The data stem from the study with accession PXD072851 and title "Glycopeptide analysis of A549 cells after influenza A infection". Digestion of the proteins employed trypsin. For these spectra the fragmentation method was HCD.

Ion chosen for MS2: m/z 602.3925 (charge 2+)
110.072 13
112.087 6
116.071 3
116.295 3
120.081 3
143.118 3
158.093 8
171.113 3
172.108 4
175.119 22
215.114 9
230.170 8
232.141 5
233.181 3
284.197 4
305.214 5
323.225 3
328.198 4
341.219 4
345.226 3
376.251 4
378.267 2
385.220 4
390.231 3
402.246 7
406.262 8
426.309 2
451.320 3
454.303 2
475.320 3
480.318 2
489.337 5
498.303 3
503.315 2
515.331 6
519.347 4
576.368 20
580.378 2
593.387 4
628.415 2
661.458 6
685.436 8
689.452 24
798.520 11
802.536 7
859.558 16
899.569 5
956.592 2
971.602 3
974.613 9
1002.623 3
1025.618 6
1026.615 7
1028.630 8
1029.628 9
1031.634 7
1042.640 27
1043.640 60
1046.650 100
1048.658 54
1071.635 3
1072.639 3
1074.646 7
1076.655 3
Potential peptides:
- [+304.2071]-TLGILGLGR [80%]
- [+304.2071]-TLGIIGLGR [20%]
Observed mass: 1202.770 Da
Peak identities for the first candidate: [(175.119, "y1"), (232.141, "y2"), (345.226, "y3"), (402.246, "y4"), (515.331, "y5"), (628.415, "y6"), (685.436, "y7"), (798.520, "y8"), (406.262, "b1"), (519.347, "b2"), (576.368, "b3"), (689.452, "b4"), (802.536, "b5"), (859.558, "b6"), (158.093, "y1-NH3"), (215.114, "y2-NH3"), (328.198, "y3-NH3"), (385.220, "y4-NH3"), (498.303, "y5-NH3"), (378.267, "a1"), (661.458, "a4"), (593.387, "precursor-H2O(2+)"), (284.197, "int. LGI"), (341.219, "int. GILG"), (112.087, "immonium R-NH3"), (305.214, "cleaved tag")]